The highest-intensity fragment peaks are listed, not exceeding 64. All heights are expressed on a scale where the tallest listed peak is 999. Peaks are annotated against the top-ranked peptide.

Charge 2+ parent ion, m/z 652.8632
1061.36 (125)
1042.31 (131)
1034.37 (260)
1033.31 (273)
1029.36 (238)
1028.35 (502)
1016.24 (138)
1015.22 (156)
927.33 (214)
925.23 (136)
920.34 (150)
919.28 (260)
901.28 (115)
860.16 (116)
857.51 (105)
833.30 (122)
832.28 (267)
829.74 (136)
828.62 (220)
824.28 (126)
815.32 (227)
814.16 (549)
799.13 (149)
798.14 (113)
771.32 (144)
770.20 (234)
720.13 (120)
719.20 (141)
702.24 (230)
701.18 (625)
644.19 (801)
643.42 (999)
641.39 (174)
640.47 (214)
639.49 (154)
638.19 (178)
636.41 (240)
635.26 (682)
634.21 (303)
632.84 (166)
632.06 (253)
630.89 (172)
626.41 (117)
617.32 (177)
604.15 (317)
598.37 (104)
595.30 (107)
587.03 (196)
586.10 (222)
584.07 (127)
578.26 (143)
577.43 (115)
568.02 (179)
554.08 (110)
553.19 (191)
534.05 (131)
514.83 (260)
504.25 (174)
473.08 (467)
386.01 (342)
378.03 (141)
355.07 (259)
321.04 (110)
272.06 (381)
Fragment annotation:
m/z 272.06: y2 +PR
m/z 386.01: y3 +N
m/z 473.08: y4 +S
m/z 586.10: y5 +L
m/z 701.18: y6 +D
m/z 814.16: y7 +L
m/z 927.33: y8 +L
m/z 1028.35: y9 +T
m/z 514.83: y9^2+
m/z 378.03: b3 +YLT
m/z 604.15: b5 +LL
m/z 719.20: b6 +D
m/z 832.28: b7 +L
m/z 919.28: b8 +S
m/z 1033.31: b9 +N
m/z 901.28: b8-H2O
m/z 643.42: p-H2O^2+
m/z 702.24: y6 iso1
m/z 815.32: y7 iso1
m/z 833.30: b7 iso1
m/z 920.34: b8 iso1
m/z 1029.36: y9 iso1
Leading candidate: YLTLLDLSNPR
Certainty: very strong
Chemical formula: C59H97N15O18 | Calculated mass: 1303.7136 Da | Precursor error: -1.3 ppm | Cleavages seen: 8 of 10 | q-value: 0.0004 | Source protein: Leucine-rich repeat-containing N-terminal plant-type domain-containing protein (KP509_21G032700, A0A8T2S8T3) | Taxon: Ceratopteris richardii

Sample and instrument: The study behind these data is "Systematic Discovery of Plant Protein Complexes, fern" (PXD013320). The specimen is from Ceratopteris richardii. Sample conditions: run type: fraction series; material: frond extract; extract: native extract, size exclusion chromatography. The peptides result from digestion with trypsin. Acquired on Orbitrap Fusion. The fragment scans are low resolution (about ±0.5 m/z).